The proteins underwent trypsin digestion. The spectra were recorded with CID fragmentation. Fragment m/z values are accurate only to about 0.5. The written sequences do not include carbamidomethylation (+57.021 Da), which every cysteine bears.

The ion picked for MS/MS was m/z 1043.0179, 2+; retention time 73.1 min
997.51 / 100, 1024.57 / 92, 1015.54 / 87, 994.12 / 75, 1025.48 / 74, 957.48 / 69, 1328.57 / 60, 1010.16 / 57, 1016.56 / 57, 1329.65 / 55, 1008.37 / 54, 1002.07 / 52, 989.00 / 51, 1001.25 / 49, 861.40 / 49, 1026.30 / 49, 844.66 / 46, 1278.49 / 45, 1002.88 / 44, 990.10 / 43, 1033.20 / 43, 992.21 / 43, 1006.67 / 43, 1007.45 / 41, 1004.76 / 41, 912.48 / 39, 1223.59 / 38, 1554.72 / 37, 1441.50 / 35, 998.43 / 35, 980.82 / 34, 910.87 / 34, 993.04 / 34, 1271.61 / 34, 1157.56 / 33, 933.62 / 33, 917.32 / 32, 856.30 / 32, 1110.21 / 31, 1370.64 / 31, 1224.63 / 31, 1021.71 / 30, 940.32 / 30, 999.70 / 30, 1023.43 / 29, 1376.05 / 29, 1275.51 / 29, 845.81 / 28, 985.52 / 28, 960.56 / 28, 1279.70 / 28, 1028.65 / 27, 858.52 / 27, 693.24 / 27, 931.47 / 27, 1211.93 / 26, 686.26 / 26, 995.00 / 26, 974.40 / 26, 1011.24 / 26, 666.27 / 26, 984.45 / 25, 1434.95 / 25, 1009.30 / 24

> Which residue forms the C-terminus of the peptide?
Arginine, written R.

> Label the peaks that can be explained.
693.24,y6
856.30,y7
957.48,y8
1157.56,y10
1271.61,y11
1328.57,y12
1441.50,y13
1554.72,y14
1023.43,b10-18
1329.65,y12 isotope

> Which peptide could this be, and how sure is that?
#1 TNTTILLGNISTYMNDGTR - confident, 99%